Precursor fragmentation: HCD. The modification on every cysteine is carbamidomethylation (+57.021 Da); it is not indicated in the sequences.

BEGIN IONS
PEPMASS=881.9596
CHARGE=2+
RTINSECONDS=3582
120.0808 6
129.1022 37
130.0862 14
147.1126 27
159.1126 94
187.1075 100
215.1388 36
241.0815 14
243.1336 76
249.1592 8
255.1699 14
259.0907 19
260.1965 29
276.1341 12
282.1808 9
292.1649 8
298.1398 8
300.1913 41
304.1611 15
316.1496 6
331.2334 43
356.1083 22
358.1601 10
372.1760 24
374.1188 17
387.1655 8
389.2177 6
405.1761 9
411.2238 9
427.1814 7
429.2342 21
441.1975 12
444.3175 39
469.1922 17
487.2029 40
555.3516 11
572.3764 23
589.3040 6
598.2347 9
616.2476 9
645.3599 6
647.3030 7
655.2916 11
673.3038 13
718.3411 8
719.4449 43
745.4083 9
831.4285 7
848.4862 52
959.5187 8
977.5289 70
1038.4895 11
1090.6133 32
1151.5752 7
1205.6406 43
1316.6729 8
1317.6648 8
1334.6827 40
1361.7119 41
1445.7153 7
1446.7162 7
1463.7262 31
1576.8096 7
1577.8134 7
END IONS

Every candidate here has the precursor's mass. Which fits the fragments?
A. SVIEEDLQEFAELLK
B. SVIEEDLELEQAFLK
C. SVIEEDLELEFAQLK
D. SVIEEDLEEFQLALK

Choice D (SVIEEDLEEFQLALK).

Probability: 0.99
Identified fragments: 120.0808 is imm(F), 129.1022 is y1-H2O, 130.0862 is y1-NH3, 147.1126 is y1, 159.1126 is a2, 187.1075 is b2, 215.1388 is internal IE-CO, 241.0815 is internal EE-H2O, 243.1336 is internal IE, 259.0907 is internal EE, 260.1965 is y2, 276.1341 is internal FQ, 282.1808 is b3-H2O, 300.1913 is b3, 331.2334 is y3, 356.1083 is internal EED-H2O, 358.1601 is internal EDL, 372.1760 is internal IEE, 374.1188 is internal EED, 387.1655 is internal EFQ-H2O, 389.2177 is internal FQL, 405.1761 is internal EFQ, 411.2238 is b4-H2O, 429.2342 is b4, 444.3175 is y4, 487.2029 is internal IEED, 555.3516 is y5-NH3, 572.3764 is y5, 655.2916 is b6-H2O, 673.3038 is b6, 719.4449 is y6, 848.4862 is y7, 959.5187 is y8-H2O, 977.5289 is y8, 1090.6133 is y9, 1205.6406 is y10, 1316.6729 is y11-H2O, 1317.6648 is y11-NH3, 1334.6827 is y11, 1445.7153 is y12-H2O, 1446.7162 is y12-H2O 13C, 1463.7262 is y12, 1576.8096 is y13, 1577.8134 is y13 13C